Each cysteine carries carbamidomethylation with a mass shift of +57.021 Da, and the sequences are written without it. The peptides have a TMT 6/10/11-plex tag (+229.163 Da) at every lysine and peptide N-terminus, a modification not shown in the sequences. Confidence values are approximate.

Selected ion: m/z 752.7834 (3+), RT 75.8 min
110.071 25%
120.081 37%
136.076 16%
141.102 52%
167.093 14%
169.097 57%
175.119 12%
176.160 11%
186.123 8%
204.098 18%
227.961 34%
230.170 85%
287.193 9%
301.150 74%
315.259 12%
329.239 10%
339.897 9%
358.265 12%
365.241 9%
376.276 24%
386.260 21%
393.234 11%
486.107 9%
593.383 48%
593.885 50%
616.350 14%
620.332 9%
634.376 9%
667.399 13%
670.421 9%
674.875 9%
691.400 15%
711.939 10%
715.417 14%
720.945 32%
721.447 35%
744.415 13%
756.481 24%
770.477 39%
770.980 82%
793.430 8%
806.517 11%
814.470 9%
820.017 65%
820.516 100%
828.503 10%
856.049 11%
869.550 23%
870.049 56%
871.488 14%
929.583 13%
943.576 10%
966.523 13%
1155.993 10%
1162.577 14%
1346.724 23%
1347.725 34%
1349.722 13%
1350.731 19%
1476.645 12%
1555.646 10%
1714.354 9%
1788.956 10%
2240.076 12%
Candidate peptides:
  VETGVLKPGTVVVFAPAN	0.99
PTMs: only the fixed ones; Calculated monoisotopic mass: 2255.3295 Da; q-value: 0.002; Protein: Elongation factor 1-alpha 1 (eEF1alpha1, P08736); Neutral mass: 2255.328 Da
Labelled peaks:
820.516  b12²⁺+i
230.170  cleaved tag
301.150  y3
820.017  b12²⁺
593.885  b7²⁺+i
593.383  b7²⁺
770.477  b11²⁺
120.081  imm(F)
721.447  b10²⁺+i
720.945  b10²⁺
869.550  b13²⁺
204.098  y2
616.350  b4
715.417  b5
828.503  b6
329.239  b1
711.939  b10-H2O²⁺
670.421  b9²⁺

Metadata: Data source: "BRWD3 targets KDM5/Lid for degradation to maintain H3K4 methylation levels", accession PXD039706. Sample source (organism): Drosophila melanogaster. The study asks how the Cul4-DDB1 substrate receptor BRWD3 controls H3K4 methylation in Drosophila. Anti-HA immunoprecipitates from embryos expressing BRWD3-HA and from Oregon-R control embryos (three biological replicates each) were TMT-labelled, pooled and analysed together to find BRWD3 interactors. Sample details: material: embryos; time: 18-24 h after egg laying; extract: anti-HA immunoprecipitation; mixed conditions: BRWD3-HA IP and Oregon-R control IP, 3 replicates each. Proteolysis: trypsin. Setup: Orbitrap Fusion, HCD.